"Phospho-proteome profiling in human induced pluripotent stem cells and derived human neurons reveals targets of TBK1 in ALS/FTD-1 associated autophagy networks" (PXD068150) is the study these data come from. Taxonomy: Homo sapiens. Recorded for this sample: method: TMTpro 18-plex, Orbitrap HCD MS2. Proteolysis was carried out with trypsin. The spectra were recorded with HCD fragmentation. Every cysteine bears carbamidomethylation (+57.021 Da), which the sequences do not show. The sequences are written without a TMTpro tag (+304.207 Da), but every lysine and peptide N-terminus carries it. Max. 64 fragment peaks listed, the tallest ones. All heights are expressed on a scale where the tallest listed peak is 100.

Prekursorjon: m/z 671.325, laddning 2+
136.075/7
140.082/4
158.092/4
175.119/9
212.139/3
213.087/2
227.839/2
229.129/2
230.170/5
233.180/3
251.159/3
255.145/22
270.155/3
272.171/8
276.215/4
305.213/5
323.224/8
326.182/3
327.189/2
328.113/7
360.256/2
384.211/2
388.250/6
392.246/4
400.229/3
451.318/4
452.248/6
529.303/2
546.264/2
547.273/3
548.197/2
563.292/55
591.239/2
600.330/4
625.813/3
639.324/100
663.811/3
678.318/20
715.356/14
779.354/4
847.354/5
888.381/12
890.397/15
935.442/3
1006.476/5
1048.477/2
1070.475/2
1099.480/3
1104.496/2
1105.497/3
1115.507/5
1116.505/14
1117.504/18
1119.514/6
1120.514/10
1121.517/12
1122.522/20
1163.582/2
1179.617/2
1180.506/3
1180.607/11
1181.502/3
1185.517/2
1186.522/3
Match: M[Oxidation]PDDYGAPR [99%]
Modifications: oxidation on M1; Elemental formula: C51[13C]7H89N13[15N]2O19S; Bonds covered: 6 of 8; Protein: rRNA-processing protein FCF1 homolog (FCF1, Q9Y324); Protein's organism: Homo sapiens; Measured neutral mass: 1340.635 Da
What each peak is: 136.075 -> Imm-Y, 158.092 -> y1-NH3, 175.119 -> y1, 255.145 -> y2-NH3, 272.171 -> y2, 305.213 -> intact tag, 326.182 -> y3-NH3, 328.113 -> int. PDD, 400.229 -> y4, 452.248 -> b1, 546.264 -> y5-NH3, 548.197 -> int. PDDYG, 563.292 -> y5, 600.330 -> b3-CH4SO, 639.324 -> p-CH4SO 2+, 678.318 -> y6, 715.356 -> b4-CH4SO, 779.354 -> b4, 890.397 -> y8, 935.442 -> b6-CH4SO, 1006.476 -> b7-CH4SO, 1070.475 -> b7